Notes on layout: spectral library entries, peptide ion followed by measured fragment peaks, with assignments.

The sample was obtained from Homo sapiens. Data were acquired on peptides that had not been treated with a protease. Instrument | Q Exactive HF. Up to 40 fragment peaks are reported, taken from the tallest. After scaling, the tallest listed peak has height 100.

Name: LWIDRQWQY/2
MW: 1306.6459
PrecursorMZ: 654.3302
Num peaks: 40
100.113 5
101.071 6 Imm-Q
118.123 6
120.081 6
123.081 5
130.066 13
130.745 6
130.756 11
130.770 22
130.782 11
136.076 11 Imm-Y
141.102 54
159.092 16 Imm-W
165.055 6
182.081 9 y(1)
184.073 5
187.087 18
230.941 10
263.154 8
272.176 34 a(2)
292.129 10 y(2)-H2O
293.113 7 y(2)-NH3
300.171 37 b(2)
523.098 6
627.079 4
629.920 6
632.710 5
684.385 6 b(5)
716.386 5
780.375 10 y(5)
799.412 5
812.438 5 b(6)
827.411 15
895.406 33 y(6)
970.523 9 a(7)
991.461 12 y(7)-NH3
998.513 19 b(7)
1008.489 100 y(7)
1126.565 10 b(8)
1194.558 6 y(8)
Certainty: 0.99

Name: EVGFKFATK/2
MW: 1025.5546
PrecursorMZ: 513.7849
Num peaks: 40
72.082 58 Imm-V
74.061 9 Imm-T
83.704 25
83.711 11
84.045 19 Imm-E-H2O
84.081 58 Imm-K-NH3
86.097 38
102.056 21 a(1)
110.072 12
120.081 52 Imm-F
129.103 91 y(1)-H2O
130.087 20 y(1)-NH3
130.776 10
130.787 26
130.801 12
136.076 8
147.113 33 y(1)
183.113 42
187.108 7
201.124 100 a(2)
209.537 11
211.108 17 b(2)-H2O
229.119 25 b(2)
230.150 8 y(2)-H2O
248.161 20 y(2)
319.197 12 y(3)
387.204 8
399.731 11 y(7)++
430.245 8
466.266 30 y(4)
480.263 6 int. GFKF
523.148 9
551.297 11
594.362 19 y(5)
679.936 6
761.399 8 b(7)-H2O
798.453 79 y(7)
901.647 7
912.766 6
1008.551 27
Certainty: 0.99

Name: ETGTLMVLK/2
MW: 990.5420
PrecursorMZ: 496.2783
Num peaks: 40
72.082 17 Imm-V
74.061 28 Imm-T
83.704 58
83.711 25
84.045 18 Imm-E-H2O
84.081 21 Imm-K-NH3
86.097 45 Imm-L/I
102.055 27 a(1)
129.102 30 y(1)-H2O
130.087 30 y(1)-NH3
130.751 13
130.777 28
130.788 68
130.802 26
140.071 40
147.113 67 y(1)
185.092 47
195.077 38
203.103 31 a(2)
213.087 37 b(2)-H2O
231.117 14 int. MV
254.150 13
260.197 78 y(2)
261.156 48
317.146 29
344.201 23 int. LMV
353.146 48
359.265 46 y(3)
371.156 38 b(4)-H2O
438.235 30
466.229 37
490.307 100 y(4)
523.173 15
528.249 12
603.391 80 y(5)
611.734 15
681.129 13
743.447 13 y(7)-H2O
761.458 43 y(7)
900.223 15
Certainty: 0.99